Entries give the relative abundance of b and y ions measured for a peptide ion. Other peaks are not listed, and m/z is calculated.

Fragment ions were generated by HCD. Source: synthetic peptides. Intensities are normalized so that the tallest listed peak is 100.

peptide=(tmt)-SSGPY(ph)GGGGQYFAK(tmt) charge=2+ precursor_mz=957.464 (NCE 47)
(317.202, 100.0%) = b1
(376.276, 66.0%) = y1
(404.234, 68.0%) = b2
(447.313, 54.0%) = y2
(461.256, 67.0%) = b3
(558.308, 5.0%) = b4
(594.381, 27.0%) = y3
(757.445, 14.0%) = y4
(801.338, 6.0%) = b5
(858.360, 3.0%) = b6
(885.503, 2.0%) = y5
(915.381, 2.0%) = b7
(942.525, 2.0%) = y6
(972.403, 3.0%) = b8
(999.546, 2.0%) = y7
(1029.424, 4.0%) = b9
(1056.568, 3.0%) = y8
(1113.589, 4.0%) = y9
(1157.483, 3.0%) = b10

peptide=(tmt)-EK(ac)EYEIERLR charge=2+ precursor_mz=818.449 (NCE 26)
(175.119, 67.0%) = y1
(288.203, 33.0%) = y2
(359.213, 46.0%) = b1
(444.304, 81.0%) = y3
(529.318, 35.0%) = b2
(573.347, 9.0%) = y4
(639.346, 100.0%) = y9^2
(658.361, 76.0%) = b3
(674.851, 40.0%) = b8^2
(686.431, 50.0%) = y5
(731.393, 37.0%) = b9^2
(815.473, 13.0%) = y6
(821.424, 22.0%) = b4
(950.467, 77.0%) = b5
(978.537, 40.0%) = y7
(1063.551, 20.0%) = b6
(1107.579, 8.0%) = y8
(1192.594, 51.0%) = b7
(1277.685, 20.0%) = y9
(1348.695, 17.0%) = b8
(1461.779, 23.0%) = b9

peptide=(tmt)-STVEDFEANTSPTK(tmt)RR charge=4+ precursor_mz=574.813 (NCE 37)
(175.119, 19.0%) = y1
(296.198, 2.0%) = y5^3
(317.202, 5.0%) = b1
(325.208, 1.0%) = y6^3
(358.891, 1.0%) = y7^3
(396.905, 4.0%) = y8^3
(418.250, 31.0%) = b2
(420.584, 12.0%) = y9^3
(443.793, 10.0%) = y5^2
(463.598, 6.0%) = y10^3
(487.309, 12.0%) = y6^2
(512.621, 12.0%) = y11^3
(517.318, 44.0%) = b3
(537.833, 17.0%) = y7^2
(550.964, 3.0%) = y12^3
(593.978, 2.0%) = y13^3
(594.854, 33.0%) = y8^2
(630.373, 63.0%) = y9^2
(646.361, 23.0%) = b4
(694.894, 34.0%) = y10^2
(708.044, 2.0%) = b15^3
(761.388, 100.0%) = b5
(768.428, 14.0%) = y11^2
(825.942, 12.0%) = y12^2
(890.463, 6.0%) = y13^2
(908.456, 16.0%) = b6
(939.997, 1.0%) = y14^2
(1037.499, 7.0%) = b7
(1108.536, 2.0%) = b8

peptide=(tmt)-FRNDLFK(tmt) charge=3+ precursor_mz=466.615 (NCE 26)
(262.176, 3.0%) = y2^2
(267.173, 4.5%) = b2^2
(324.195, 3.0%) = b3^2
(376.276, 13.4%) = y1
(381.708, 100.0%) = b4^2
(438.250, 7.5%) = b5^2
(511.785, 3.0%) = b6^2
(523.344, 23.9%) = y2
(636.428, 41.8%) = y3
(751.455, 3.0%) = y4
(865.498, 1.5%) = y5

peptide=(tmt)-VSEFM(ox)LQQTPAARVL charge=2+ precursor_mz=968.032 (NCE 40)
(231.170, 16.0%) = y2
(329.239, 100.0%) = b1
(387.271, 13.0%) = y3
(416.271, 54.0%) = b2
(458.309, 11.0%) = y4
(529.346, 5.0%) = y5
(545.313, 96.0%) = b3
(626.398, 75.0%) = y6
(692.382, 64.0%) = b4
(727.446, 14.0%) = y7
(839.417, 16.0%) = b5
(855.505, 15.0%) = y8
(952.501, 6.0%) = b6
(983.563, 18.0%) = y9
(1080.560, 4.0%) = b7
(1096.647, 18.0%) = y10
(1208.618, 2.0%) = b8

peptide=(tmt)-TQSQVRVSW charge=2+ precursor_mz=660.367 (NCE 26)
(292.129, 50.0%) = y2
(465.272, 100.0%) = b6^2
(558.322, 100.0%) = b8^2
(674.367, 100.0%) = b4
(774.426, 50.0%) = y6
(861.458, 50.0%) = y7
(989.516, 100.0%) = y8

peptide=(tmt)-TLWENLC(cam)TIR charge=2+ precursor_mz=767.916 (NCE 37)
(175.119, 100.0%) = y1
(288.203, 17.4%) = y2
(331.218, 95.7%) = b1
(389.251, 13.0%) = y3
(444.302, 73.9%) = b2
(549.281, 13.0%) = y4
(630.381, 52.2%) = b3
(662.365, 13.0%) = y5
(759.424, 95.7%) = b4
(776.408, 56.5%) = y6
(873.467, 91.3%) = b5
(905.451, 43.5%) = y7
(986.551, 39.1%) = b6
(1091.530, 78.3%) = y8
(1146.582, 21.7%) = b7
(1204.614, 65.2%) = y9
(1247.629, 21.7%) = b8

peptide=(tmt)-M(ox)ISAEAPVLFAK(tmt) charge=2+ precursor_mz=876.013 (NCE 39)
(376.276, 100.0%) = y1
(377.206, 53.0%) = b1
(447.313, 77.0%) = y2
(490.290, 13.0%) = b2
(577.322, 11.0%) = b3
(594.381, 74.0%) = y3
(648.359, 9.0%) = b4
(707.465, 52.0%) = y4
(777.401, 29.0%) = b5
(806.534, 5.0%) = y5
(848.439, 24.0%) = b6
(903.586, 97.0%) = y6
(974.624, 36.0%) = y7
(1044.560, 5.0%) = b8
(1103.666, 16.0%) = y8
(1157.644, 4.0%) = b9
(1174.703, 12.0%) = y9
(1261.735, 17.0%) = y10
(1374.819, 5.0%) = y11

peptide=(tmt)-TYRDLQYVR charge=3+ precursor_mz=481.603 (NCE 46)
(175.119, 100.0%) = y1
(274.187, 15.0%) = y2
(325.695, 9.0%) = b3^2
(331.218, 45.0%) = b1
(383.208, 57.0%) = b4^2
(437.251, 25.0%) = y3
(439.750, 10.0%) = b5^2
(494.281, 26.0%) = b2
(503.780, 18.0%) = b6^2
(556.796, 2.0%) = y8^2
(565.309, 22.0%) = y4
(585.311, 2.0%) = b7^2
(650.382, 1.0%) = b3
(678.393, 27.0%) = y5
(765.409, 3.0%) = b4
(793.420, 17.0%) = y6
(878.493, 4.0%) = b5
(1006.552, 3.0%) = b6

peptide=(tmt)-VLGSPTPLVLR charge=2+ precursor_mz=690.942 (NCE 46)
(175.119, 100.0%) = y1
(288.203, 15.0%) = y2
(329.239, 85.0%) = b1
(387.271, 9.0%) = y3
(442.323, 35.0%) = b2
(499.344, 41.0%) = b3
(500.355, 8.0%) = y4
(586.376, 91.0%) = b4
(597.408, 26.0%) = y5
(683.429, 2.0%) = b5
(698.456, 3.0%) = y6
(784.477, 55.0%) = b6
(795.509, 17.0%) = y7
(881.529, 2.0%) = b7
(882.541, 6.0%) = y8
(939.562, 17.0%) = y9
(994.613, 7.0%) = b8
(1052.646, 20.0%) = y10

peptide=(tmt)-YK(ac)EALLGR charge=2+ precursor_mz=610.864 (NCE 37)
(175.119, 55.0%) = y1
(232.140, 9.0%) = y2
(345.224, 10.0%) = y3
(382.213, 22.0%) = b4^2
(393.234, 22.0%) = b1
(458.309, 8.0%) = y4
(529.346, 45.0%) = y5
(563.339, 32.0%) = b2
(658.388, 18.0%) = y6
(692.382, 52.0%) = b3
(763.419, 100.0%) = b4
(828.494, 41.0%) = y7
(876.503, 93.0%) = b5
(989.587, 26.0%) = b6
(1046.608, 28.0%) = b7

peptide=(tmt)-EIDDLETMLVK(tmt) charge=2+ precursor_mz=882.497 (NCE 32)
(359.213, 52.0%) = b1
(376.276, 98.0%) = y1
(472.297, 28.0%) = b2
(475.344, 39.0%) = y2
(587.324, 73.0%) = b3
(588.428, 28.0%) = y3
(702.351, 100.0%) = b4
(719.469, 20.0%) = y4
(815.435, 23.0%) = b5
(820.516, 39.0%) = y5
(944.477, 39.0%) = b6
(949.559, 22.0%) = y6
(1045.525, 27.0%) = b7
(1062.643, 57.0%) = y7
(1176.566, 32.0%) = b8
(1177.670, 50.0%) = y8
(1289.650, 41.0%) = b9
(1292.697, 25.0%) = y9
(1388.718, 37.0%) = b10
(1405.781, 23.0%) = y10